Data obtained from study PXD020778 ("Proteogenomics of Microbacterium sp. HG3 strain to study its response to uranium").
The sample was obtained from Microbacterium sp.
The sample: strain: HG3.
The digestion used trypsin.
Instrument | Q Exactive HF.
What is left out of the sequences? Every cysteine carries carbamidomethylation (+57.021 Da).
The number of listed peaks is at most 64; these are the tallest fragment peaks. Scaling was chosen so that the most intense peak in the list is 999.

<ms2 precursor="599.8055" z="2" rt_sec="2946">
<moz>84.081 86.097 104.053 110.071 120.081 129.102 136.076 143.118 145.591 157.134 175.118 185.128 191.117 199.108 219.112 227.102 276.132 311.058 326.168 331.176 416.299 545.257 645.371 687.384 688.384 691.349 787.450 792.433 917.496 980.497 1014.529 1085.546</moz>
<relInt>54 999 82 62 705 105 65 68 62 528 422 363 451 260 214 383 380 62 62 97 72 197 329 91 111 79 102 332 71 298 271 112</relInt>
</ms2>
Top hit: AFGMFGGDKLR (0.99)
Theoretical neutral mass: 1197.5965 Da | Cleavages seen: 6 of 10 | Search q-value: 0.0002
Fragment annotation: 175.118 -> y1; 416.299 -> y3; 645.371 -> y6; 792.433 -> y7; 980.497 -> y9; 219.112 -> b2; 276.132 -> b3; 191.117 -> a2; 84.081 -> immonium K-NH3; 86.097 -> immonium L/I; 104.053 -> immonium M; 120.081 -> immonium F